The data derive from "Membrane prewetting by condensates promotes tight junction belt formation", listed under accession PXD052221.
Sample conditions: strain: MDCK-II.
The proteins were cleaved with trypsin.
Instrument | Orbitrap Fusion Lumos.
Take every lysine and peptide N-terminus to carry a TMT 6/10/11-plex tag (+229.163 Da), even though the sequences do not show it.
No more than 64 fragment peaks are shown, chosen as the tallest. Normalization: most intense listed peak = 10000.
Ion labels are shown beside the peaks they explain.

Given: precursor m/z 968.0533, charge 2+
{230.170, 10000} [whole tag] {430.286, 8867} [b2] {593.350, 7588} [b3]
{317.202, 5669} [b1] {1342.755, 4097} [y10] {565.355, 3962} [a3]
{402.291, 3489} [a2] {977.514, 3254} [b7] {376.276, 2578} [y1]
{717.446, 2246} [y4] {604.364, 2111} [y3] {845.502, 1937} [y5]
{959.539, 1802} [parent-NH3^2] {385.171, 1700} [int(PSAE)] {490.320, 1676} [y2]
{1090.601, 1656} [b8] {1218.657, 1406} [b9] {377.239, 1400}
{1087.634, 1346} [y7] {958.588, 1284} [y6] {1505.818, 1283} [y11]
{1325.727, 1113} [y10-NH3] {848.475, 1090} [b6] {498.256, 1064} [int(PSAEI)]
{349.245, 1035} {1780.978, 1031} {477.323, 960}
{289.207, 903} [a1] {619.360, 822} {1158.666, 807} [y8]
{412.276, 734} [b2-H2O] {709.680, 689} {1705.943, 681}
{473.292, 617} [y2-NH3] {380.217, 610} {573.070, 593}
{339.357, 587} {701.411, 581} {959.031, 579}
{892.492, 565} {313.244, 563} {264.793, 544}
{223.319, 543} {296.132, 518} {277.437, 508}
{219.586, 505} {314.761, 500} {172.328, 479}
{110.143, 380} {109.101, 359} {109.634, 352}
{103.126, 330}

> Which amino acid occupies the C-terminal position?
Residue: lysine (K).

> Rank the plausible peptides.
SLYPSAEIQLNNK
Chance of being right: 0.99
Next best: none

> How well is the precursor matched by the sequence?
The theoretical value, m/z 968.0512, yields a relative error of +2.2 ppm.